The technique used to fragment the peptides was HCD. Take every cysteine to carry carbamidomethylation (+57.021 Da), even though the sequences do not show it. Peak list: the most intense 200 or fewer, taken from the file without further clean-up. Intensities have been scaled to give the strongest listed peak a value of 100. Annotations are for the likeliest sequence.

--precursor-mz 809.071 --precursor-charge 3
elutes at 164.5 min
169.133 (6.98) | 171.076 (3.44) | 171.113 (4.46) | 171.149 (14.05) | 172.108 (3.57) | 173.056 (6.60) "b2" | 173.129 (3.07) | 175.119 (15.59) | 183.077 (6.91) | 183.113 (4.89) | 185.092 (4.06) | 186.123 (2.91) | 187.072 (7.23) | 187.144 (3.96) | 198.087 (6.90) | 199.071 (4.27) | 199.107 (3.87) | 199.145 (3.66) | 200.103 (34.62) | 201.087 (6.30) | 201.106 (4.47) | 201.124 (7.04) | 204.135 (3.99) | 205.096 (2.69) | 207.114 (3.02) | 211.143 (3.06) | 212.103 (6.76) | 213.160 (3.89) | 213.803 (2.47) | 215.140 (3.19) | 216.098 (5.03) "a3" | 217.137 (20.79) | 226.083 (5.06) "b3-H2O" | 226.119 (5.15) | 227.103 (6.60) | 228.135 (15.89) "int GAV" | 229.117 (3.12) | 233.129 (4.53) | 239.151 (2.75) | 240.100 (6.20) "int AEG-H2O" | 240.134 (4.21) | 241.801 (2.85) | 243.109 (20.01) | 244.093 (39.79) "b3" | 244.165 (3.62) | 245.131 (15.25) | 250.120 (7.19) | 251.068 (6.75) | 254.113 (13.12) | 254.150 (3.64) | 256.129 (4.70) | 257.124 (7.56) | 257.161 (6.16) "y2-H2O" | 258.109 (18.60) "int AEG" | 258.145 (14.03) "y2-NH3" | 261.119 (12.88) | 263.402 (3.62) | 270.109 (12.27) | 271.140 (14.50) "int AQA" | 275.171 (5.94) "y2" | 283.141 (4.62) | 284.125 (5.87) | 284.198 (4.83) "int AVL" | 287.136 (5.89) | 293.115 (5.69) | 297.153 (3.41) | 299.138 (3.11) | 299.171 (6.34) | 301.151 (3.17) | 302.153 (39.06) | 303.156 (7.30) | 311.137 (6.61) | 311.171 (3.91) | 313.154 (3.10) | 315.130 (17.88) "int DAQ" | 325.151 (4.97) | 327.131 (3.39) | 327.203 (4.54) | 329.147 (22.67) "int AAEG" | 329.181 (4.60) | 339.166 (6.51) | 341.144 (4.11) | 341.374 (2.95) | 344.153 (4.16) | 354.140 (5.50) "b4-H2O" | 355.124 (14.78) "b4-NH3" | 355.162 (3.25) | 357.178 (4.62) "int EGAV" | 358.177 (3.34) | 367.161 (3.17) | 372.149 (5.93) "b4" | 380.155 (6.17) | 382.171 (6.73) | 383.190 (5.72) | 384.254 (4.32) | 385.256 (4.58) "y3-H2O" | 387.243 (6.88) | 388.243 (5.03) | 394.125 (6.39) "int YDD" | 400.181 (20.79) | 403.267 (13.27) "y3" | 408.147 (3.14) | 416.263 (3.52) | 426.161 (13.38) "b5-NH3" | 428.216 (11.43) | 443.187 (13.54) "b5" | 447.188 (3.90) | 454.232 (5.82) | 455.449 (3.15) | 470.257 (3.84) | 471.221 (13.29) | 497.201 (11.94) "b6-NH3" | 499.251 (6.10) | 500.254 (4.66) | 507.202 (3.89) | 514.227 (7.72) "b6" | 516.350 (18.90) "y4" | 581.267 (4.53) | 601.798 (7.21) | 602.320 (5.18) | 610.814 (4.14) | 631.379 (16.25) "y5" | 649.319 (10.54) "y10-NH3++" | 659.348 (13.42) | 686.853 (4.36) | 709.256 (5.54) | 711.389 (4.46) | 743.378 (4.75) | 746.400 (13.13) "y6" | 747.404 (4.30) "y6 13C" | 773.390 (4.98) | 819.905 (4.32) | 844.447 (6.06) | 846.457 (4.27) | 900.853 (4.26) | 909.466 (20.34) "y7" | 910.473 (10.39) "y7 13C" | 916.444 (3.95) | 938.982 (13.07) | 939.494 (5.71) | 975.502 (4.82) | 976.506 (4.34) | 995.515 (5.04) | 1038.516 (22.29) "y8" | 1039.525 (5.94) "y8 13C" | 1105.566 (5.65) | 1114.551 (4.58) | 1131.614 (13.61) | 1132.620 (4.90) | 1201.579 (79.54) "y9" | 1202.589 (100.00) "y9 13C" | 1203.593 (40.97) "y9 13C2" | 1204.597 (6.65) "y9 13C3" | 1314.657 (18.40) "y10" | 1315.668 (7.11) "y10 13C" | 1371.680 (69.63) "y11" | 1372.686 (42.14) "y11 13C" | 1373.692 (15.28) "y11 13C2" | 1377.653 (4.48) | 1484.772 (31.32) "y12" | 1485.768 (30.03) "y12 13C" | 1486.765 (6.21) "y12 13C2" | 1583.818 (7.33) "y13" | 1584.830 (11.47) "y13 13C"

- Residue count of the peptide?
  It contains 23 residues.

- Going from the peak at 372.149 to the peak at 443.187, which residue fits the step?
  The difference is 71.038, which corresponds to alanine (A), residue mass 71.037.

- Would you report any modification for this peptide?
  No modifications to list.

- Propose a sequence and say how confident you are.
  GDAQAAAEGAVLGLYEYDDLKQK, 99%

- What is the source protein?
  Cytosol aminopeptidase (LAP3, P28838), residues 146 to 168.